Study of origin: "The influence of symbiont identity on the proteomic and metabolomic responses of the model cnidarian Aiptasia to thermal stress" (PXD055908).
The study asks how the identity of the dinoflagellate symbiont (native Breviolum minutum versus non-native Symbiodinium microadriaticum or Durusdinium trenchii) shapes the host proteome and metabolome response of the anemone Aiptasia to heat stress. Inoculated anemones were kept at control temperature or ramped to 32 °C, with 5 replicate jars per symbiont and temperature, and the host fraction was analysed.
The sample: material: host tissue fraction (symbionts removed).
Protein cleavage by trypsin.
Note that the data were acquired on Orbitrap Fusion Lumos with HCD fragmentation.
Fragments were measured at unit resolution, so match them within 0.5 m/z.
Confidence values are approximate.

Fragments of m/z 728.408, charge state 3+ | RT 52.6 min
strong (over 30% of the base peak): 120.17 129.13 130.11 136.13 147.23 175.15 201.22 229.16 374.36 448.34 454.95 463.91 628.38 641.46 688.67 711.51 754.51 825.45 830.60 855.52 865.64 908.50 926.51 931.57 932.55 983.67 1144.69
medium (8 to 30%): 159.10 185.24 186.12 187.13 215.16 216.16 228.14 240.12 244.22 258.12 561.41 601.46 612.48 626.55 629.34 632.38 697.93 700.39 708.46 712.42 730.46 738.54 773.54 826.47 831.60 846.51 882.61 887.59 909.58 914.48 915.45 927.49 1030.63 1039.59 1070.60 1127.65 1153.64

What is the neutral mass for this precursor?
Evaluating 3 × (m/z − 1.00728) gives 2182.202 Da.

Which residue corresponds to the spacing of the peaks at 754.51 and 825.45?
Delta = 70.94; match: alanine (A) (residue mass 71.04).

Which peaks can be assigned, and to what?
y8: 931.57
b8: 926.51
y1-18: 129.13
b7: 825.45
b6: 754.51
y7: 830.60
y8 13C: 932.55
y1: 147.23
b8^2+: 463.91
b5: 641.46
y10: 1144.69
y6-18: 711.51
y3: 374.36
y10-17: 1127.65
b8 13C: 927.49
b9: 1039.59
b2: 228.14
y5: 601.46
y7 13C: 831.60
y9: 1030.63
b10: 1153.64
y4^2+: 244.22
b7 13C: 826.47

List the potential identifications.
1. NLREQIATINVTTQNINLK [very high]

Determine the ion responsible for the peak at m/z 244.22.
At m/z 244.22: y4^2+, corresponding to the last 4 residues (INLK), charge 2+.

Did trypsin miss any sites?
Yes, 1: after R3.